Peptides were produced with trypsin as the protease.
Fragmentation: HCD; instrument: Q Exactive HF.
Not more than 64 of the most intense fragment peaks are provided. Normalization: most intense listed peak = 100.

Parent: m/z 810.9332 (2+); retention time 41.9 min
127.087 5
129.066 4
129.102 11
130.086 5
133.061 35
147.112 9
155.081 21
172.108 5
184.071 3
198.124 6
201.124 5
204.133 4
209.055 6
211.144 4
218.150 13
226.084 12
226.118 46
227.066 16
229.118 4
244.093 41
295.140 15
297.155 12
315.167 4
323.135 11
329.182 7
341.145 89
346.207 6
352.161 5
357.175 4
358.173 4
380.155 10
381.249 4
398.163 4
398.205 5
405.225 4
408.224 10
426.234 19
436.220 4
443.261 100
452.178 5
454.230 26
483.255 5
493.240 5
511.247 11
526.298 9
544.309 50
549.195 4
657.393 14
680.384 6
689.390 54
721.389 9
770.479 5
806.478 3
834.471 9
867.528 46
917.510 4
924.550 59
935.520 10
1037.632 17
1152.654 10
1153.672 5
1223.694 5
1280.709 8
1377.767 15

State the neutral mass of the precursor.
Evaluating 2 × (m/z − 1.00728) gives 1619.852 Da.

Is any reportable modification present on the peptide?
None.

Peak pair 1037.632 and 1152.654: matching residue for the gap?
Peak-to-peak difference 115.022; matches aspartate (D), residue mass 115.027.

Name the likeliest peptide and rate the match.
DQPGADLGPLITPQAK
Assignment confidence: 0.99

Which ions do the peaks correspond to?
147.112 y1; 218.150 y2; 346.207 y3; 443.261 y4; 544.309 y5; 657.393 y6; 770.479 y7; 867.528 y8; 924.550 y9; 1037.632 y10; 1152.654 y11; 1223.694 y12; 1280.709 y13; 1377.767 y14; 689.390 y14++; 244.093 b2; 341.145 b3; 398.163 b4; 129.102 y1-H2O; 130.086 y1-NH3; 201.124 y2-NH3; 329.182 y3-NH3; 426.234 y4-NH3; 526.298 y5-H2O; 680.384 y14-H2O++; 226.084 b2-H2O; 227.066 b2-NH3; 323.135 b3-H2O; 380.155 b4-H2O; 452.178 b5-NH3; 127.087 internal PG-CO; 129.066 internal GA; 155.081 internal PG; 198.124 internal QP-CO; 211.144 internal PL; 226.118 internal QP; 229.118 internal DL; 297.155 internal PQA; 357.175 internal GADL; 381.249 internal LGPL; 398.205 internal TPQA; 454.230 internal PGADL; 511.247 internal PGADLG

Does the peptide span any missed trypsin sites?
No missed cleavages.

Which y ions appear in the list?
y1, y2, y3, y4, y5, y6, y7, y8, y9, y10, y11, y12, y13 and y14.